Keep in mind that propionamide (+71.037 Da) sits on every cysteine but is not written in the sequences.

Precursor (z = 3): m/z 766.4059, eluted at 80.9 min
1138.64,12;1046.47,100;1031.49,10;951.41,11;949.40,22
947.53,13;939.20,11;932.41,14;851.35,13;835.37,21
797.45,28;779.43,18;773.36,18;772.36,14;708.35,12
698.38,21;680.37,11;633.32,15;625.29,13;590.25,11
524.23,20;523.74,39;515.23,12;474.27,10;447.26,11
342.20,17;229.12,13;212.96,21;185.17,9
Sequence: LVGQGATAVLLDLPNSDGETQAK - probable, 90%
Modified residues: none; Chemical formula: C98H165N27O36; Precursor error: +2.1 ppm; Bonds covered: 7 of 22; Protein match: 3-hydroxyacyl-CoA dehydrogenase type-2 (HSD17B10, O02691); Residues: 30-52; Order not shown by the fragments: L1-A8, L10-D12, P14-N15, S16-D17, G18-E19, T20-K23
Peak annotations: 185.17 (a2), 229.12 (int. LD), 447.26 (y4), 515.23 (y10-17^2), 523.74 (y10^2), 633.32 (y6), 680.37 (b8-18), 698.38 (b8), 779.43 (b9-18), 797.45 (b9), 835.37 (y8), 1046.47 (y10), 1138.64 (b12)

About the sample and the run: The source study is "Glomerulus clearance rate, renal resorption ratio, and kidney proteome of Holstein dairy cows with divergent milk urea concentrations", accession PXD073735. The sample material stems from Bos taurus. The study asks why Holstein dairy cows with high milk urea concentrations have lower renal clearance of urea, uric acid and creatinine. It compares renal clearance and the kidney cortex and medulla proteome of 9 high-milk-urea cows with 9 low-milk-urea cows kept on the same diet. Experimental condition: strain: German Holstein; material: kidney cortex and medulla; medium: total mixed ration, 15% crude protein. The protease used was trypsin. Instrument = Q Exactive HF.